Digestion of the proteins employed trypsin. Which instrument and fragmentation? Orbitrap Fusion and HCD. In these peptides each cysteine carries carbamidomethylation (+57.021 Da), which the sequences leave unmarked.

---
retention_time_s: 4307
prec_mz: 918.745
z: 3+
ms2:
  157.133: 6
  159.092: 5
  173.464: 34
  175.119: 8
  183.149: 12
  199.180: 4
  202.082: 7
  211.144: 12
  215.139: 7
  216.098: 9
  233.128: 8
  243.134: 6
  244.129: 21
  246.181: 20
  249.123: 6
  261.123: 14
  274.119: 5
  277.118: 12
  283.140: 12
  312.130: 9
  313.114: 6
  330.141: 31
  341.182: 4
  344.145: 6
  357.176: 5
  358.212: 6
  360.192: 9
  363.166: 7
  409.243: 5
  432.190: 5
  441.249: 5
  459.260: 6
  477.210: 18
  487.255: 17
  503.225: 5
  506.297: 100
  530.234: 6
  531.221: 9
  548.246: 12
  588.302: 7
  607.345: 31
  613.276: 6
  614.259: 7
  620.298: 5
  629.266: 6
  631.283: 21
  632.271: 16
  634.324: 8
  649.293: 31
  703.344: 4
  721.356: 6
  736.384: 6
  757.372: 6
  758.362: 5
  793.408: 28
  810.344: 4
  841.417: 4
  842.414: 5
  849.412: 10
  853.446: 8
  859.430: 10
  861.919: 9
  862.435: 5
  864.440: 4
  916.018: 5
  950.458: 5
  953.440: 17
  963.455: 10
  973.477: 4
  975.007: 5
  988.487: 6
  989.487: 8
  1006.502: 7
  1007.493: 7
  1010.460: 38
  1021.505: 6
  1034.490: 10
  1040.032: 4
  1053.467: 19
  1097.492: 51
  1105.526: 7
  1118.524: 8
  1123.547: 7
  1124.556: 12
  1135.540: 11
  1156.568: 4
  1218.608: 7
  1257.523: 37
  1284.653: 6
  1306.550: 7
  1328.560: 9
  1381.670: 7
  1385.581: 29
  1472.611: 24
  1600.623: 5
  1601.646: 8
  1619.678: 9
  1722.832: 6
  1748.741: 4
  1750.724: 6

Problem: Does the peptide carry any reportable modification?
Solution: Nope.

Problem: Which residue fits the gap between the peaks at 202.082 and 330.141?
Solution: For a gap of 128.059, the match is glutamine (Q), with residue mass 128.059.

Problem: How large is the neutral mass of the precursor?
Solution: Mass (neutral) 2753.213 Da, computed as (m/z − 1.00728) × 3.

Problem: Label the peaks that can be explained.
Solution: 183.149 -> int PL-CO, 202.082 -> b_2, 211.144 -> int PL, 216.098 -> int SQ, 233.128 -> int PY-CO, 246.181 -> y_2, 249.123 -> int FE-CO, 261.123 -> int PY, 277.118 -> int FE, 312.130 -> b_3-H2O, 313.114 -> b_3-NH3, 330.141 -> b_3, 358.212 -> int PLF, 360.192 -> int PYV, 363.166 -> int SQF, 409.243 -> y_3, 459.260 -> int TPLF, 477.210 -> b_4, 487.255 -> int PLFE, 506.297 -> y_4, 530.234 -> b_5-H2O, 531.221 -> b_5-NH3, 548.246 -> b_5, 607.345 -> y_5, 629.266 -> y_11++, 631.283 -> b_6-H2O, 632.271 -> b_6-NH3, 634.324 -> int PLFEF, 649.293 -> b_6, 721.356 -> int PLFEFS, 736.384 -> y_6, 793.408 -> y_7, 810.344 -> y_15++, 841.417 -> b_8-H2O, 842.414 -> b_8-H2O isotope, 859.430 -> b_8, 953.440 -> y_8, 988.487 -> b_9-H2O, 1006.502 -> b_9, 1010.460 -> y_9, 1053.467 -> y_19++, 1097.492 -> y_10, 1118.524 -> b_10-NH3, 1135.540 -> b_10, 1257.523 -> y_11, 1328.560 -> y_12, 1385.581 -> y_13, 1472.611 -> y_14, 1619.678 -> y_15

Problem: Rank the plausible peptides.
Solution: NSQFATPLFEFSGACSGCGETPYVK [0.99]